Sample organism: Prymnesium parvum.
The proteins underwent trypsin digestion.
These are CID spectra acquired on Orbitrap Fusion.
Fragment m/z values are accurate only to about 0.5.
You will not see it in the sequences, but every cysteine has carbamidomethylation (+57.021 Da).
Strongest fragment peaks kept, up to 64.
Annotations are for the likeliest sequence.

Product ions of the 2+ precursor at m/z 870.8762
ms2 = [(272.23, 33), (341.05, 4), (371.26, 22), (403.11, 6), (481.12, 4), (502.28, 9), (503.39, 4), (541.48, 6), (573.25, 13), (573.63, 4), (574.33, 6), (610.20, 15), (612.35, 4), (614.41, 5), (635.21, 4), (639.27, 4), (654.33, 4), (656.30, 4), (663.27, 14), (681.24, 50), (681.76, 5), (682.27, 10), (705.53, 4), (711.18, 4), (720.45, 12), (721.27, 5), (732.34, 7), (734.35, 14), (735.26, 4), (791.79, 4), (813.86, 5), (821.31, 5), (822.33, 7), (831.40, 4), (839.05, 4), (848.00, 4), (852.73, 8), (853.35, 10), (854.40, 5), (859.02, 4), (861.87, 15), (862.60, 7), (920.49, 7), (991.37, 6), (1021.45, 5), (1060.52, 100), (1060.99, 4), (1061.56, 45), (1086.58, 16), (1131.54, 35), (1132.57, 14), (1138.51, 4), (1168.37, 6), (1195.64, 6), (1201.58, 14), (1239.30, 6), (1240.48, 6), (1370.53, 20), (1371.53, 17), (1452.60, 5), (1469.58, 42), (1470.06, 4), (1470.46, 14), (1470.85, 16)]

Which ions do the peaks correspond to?
y2 at 272.23, y3 at 371.26, b4 at 481.12, y4 at 502.28, y4 iso1 at 503.39, y5 at 573.25, b5 at 610.20, b6-H2O at 663.27, b6 at 681.24, y6 at 720.45, y6 iso1 at 721.27, y7-NH3 at 831.40, prec-H2O^2+ at 861.87, b9 at 1021.45, y9 at 1060.52, y10 at 1131.54, y10 iso1 at 1132.57, b10 at 1168.37, b12 at 1370.53, b12 iso1 at 1371.53, b13-NH3 at 1452.60, b13 at 1469.58

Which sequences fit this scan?
DYSDEAPDQFAMVPR
How sure: 99%

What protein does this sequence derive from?
Nucleotide-diphospho-sugar transferase domain-containing protein (AB1Y20_012815, A0AB34IKW9), residues 69 to 83.